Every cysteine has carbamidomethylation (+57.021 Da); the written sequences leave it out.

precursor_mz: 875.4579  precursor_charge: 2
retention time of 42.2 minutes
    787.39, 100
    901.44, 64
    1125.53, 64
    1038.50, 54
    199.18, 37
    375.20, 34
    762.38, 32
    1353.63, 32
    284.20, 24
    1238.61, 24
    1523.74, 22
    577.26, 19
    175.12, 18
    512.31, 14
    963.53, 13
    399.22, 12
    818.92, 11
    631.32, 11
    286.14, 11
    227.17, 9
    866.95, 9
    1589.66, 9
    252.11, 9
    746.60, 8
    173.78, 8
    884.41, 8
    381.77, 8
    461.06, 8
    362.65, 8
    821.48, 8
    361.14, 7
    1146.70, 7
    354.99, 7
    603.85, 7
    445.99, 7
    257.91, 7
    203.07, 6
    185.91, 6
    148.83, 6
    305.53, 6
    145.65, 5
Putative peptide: LIGLDLSHNPISDAER (99%)
PTMs: none
Molecular formula: C75H124N22O26
Backbone bonds with an ion: 12 of 15
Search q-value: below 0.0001
Source protein: Uncharacterized protein (Fjoh_1227, A5FKL4)
Species: Flavobacterium johnsoniae
Neutral mass: 1748.901 Da
Order not fixed by the main ion series: P10-I11, S12-D13, A14-E15
Fragment annotation: y1 (175.12); y3 (375.20); y5 (577.26); y7 (787.39); y8 (901.44); y9 (1038.50); y10 (1125.53); y11 (1238.61); y12 (1353.63); y14 (1523.74); y14(2+) (762.38); y15(2+) (818.92); b2 (227.17); b3 (284.20); b5 (512.31); b9 (963.53); y8-NH3 (884.41); a2 (199.18); p-NH3(2+) (866.95); int(HN) (252.11); int(GLD) (286.14); int(IGLD) (399.22)

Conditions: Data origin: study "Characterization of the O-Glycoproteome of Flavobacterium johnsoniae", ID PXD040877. Sample organism: Flavobacterium johnsoniae UW101. Sample conditions: strain: UW101; extract: SDS-PAGE gel bands, trypsin digest. The sample was digested using trypsin. Tandem mass spectra were obtained on Orbitrap Fusion Lumos.